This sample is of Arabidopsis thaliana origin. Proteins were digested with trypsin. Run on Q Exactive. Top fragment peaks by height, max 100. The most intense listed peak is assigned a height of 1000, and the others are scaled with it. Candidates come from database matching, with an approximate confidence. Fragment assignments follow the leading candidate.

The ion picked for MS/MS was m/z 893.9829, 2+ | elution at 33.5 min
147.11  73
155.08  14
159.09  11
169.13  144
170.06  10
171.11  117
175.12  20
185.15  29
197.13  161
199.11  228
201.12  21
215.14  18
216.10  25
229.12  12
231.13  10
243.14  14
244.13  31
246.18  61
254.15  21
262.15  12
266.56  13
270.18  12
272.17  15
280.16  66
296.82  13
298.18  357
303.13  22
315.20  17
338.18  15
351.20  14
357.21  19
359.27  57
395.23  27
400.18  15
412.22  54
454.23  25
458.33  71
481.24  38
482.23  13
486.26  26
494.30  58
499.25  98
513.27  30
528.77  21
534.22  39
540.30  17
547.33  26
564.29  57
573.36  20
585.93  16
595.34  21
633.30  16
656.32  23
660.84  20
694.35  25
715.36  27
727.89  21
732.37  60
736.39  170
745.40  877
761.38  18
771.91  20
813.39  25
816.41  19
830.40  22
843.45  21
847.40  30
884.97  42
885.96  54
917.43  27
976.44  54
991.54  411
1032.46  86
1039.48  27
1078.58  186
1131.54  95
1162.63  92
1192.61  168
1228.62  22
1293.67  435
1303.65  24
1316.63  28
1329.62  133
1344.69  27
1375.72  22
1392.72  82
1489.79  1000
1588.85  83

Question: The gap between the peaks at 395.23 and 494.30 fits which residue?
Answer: Gap: 99.07 | Match: valine (V) | Residue mass: 99.07

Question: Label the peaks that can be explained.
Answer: 147.11 -> y1, 169.13 -> int(PV-CO), 171.11 -> a2, 197.13 -> int(PV), 199.11 -> b2, 201.12 -> int(VT), 216.10 -> int(TN), 246.18 -> y2, 270.18 -> a3, 280.16 -> b3-H2O, 298.18 -> b3, 303.13 -> int(TNS), 359.27 -> y3, 395.23 -> b4, 400.18 -> int(TNSP), 412.22 -> int(PVTN), 458.33 -> y4, 494.30 -> b5, 499.25 -> int(PVTNS), 573.36 -> y5, 736.39 -> y14-H2O²⁺, 745.40 -> y14²⁺, 884.97 -> precursor-H2O²⁺, 991.54 -> y9, 1078.58 -> y10, 1192.61 -> y11, 1293.67 -> y12, 1329.62 -> b13, 1375.72 -> y13-NH3, 1392.72 -> y13, 1489.79 -> y14, 1588.85 -> y15

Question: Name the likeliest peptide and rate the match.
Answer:
1) TPVPVTNSPYASDVLVK, very high

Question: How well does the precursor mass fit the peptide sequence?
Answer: m/z calculated: 893.9829. Resulting error: 0.0 ppm.

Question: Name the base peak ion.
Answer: It is y14 at m/z 1489.79: the last 14 residues (PVTNSPYASDVLVK), charge 1+.

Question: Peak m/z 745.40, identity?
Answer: At m/z 745.40: y14²⁺, corresponding to the last 14 residues (PVTNSPYASDVLVK), charge 2+.